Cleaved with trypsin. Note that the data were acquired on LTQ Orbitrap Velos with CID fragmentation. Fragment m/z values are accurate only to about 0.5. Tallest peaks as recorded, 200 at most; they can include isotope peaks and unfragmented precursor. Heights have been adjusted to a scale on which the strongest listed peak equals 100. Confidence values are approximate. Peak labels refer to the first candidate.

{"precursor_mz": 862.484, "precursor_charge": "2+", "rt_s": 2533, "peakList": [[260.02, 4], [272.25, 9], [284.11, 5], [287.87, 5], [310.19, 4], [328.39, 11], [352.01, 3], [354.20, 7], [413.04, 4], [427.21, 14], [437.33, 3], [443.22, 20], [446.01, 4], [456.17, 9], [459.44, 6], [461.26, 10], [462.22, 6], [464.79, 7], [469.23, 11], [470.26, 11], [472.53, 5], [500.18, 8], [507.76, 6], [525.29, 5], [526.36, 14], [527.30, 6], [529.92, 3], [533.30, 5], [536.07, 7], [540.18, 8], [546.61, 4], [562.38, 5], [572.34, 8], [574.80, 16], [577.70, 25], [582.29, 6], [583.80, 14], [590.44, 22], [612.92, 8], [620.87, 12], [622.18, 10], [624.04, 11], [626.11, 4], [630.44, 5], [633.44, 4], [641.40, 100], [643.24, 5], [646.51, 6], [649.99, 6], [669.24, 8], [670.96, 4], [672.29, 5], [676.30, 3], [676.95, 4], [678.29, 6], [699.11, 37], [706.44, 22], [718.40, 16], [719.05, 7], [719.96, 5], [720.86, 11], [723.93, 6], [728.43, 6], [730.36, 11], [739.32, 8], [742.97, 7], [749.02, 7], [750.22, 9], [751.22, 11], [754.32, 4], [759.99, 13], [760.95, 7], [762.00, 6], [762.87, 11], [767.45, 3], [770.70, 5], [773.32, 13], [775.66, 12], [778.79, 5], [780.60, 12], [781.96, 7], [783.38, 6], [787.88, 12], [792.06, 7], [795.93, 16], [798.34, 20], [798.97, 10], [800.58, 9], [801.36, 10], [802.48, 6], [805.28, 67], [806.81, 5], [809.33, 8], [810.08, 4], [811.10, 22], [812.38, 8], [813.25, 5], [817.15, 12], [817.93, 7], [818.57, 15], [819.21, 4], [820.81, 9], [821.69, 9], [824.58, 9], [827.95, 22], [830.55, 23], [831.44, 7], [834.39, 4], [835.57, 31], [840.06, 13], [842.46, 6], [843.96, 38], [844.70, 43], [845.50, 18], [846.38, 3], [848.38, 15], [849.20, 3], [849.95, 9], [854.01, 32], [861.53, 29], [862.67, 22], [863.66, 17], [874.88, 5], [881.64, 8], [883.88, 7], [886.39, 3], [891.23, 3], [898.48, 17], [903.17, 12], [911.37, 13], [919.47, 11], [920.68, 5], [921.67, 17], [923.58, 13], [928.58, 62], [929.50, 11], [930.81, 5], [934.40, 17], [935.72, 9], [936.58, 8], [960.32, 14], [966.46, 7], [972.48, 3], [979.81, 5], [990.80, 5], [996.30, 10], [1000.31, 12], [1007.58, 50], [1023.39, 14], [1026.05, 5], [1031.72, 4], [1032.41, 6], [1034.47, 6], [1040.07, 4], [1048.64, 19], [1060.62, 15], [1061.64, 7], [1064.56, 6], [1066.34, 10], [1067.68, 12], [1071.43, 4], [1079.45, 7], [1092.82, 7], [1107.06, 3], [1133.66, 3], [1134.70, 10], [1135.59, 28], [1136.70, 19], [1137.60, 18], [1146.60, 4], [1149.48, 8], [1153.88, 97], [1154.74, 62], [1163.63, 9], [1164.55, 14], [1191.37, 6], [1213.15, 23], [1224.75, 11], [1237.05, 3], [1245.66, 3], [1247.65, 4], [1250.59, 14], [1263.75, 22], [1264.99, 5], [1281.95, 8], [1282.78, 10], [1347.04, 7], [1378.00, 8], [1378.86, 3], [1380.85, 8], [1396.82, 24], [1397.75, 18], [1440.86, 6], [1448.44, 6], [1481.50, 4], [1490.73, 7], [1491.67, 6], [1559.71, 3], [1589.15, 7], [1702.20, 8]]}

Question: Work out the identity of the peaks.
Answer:
461.26,y4
590.44,y5
718.40,y6
928.58,y8
1153.88,y10
1224.75,y11
641.40,y12++
1396.82,y13
699.11,y13++
805.28,y15++
443.22,b4
1134.70,b11
1263.75,b12
572.34,y5-H2O
310.19,b3-H2O
1245.66,b12-H2O
929.50,y8 M+1
1154.74,y10 M+1
1397.75,y13 M+1

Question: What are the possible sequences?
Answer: DLVDGAPKPLKENISK [confident]